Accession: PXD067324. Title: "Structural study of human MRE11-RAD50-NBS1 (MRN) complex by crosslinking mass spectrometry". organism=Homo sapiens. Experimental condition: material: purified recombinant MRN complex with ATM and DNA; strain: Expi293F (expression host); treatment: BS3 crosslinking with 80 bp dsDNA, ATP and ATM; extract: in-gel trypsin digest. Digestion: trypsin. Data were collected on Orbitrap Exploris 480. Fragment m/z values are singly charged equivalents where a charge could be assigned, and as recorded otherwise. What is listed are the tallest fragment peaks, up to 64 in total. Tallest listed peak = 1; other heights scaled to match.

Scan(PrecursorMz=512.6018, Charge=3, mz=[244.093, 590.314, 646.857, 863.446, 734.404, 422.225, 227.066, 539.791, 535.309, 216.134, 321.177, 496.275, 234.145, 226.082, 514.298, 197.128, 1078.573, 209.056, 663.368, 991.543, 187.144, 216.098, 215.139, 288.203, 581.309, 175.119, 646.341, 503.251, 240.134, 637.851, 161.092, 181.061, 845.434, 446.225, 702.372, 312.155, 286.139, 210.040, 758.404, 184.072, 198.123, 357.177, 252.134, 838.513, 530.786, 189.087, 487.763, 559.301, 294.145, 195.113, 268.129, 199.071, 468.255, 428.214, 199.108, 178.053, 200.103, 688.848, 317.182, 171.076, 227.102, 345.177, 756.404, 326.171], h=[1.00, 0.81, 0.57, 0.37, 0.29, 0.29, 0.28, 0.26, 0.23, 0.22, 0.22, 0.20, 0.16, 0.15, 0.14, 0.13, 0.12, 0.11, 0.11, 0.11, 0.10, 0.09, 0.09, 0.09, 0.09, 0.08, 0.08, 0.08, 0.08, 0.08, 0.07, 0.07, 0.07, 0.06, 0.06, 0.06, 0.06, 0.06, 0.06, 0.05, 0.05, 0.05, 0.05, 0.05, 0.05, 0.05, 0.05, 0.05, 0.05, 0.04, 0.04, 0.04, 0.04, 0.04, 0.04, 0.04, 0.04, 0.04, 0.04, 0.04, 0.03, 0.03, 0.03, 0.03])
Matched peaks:
y2 +SK: 234.15
y3 +S: 321.18
y3 2+: 161.09
y4 +T: 422.23
y5 +L: 535.31
y6 +Q: 663.37
y7 +A: 734.40
y8 +E: 863.45
y9 +K: 991.54
y9 2+: 496.28
y10 +S: 1078.57
y10 2+: 539.79
y11 2+ +T: 590.31
y12 2+ +I: 646.86
b2 +DQ: 244.09
b3 +I: 357.18
y2-H2O: 216.13
y6-NH3: 646.34
y8-H2O: 845.43
y9-NH3 2+: 487.76
y10-H2O 2+: 530.79
y11-H2O 2+: 581.31
y12-H2O 2+: 637.85
y13-NH3 2+: 702.37
b2-H2O: 226.08
b2-NH3: 227.07
b8-H2O 2+: 428.21
a2: 216.10
int TS-H2O: 171.08
int IT-CO: 187.14
int TS: 189.09
int IT-H2O: 197.13
int AQ: 200.10
int IT: 215.14
int TSK: 317.18
int SKE: 345.18
int TSKE: 446.23
Top hit: DQITSKEAQLTSSK
Conf.: confident, 99%
Close rivals: none
Molecular formula: C63H110N18O26
Error: -0.2 ppm
Intensity explained: 81%
Backbone bonds with an ion: 11 of 13
Protein match: DNA repair protein RAD50 (RAD50, Q92878)
Residues: 225-238
Species: Homo sapiens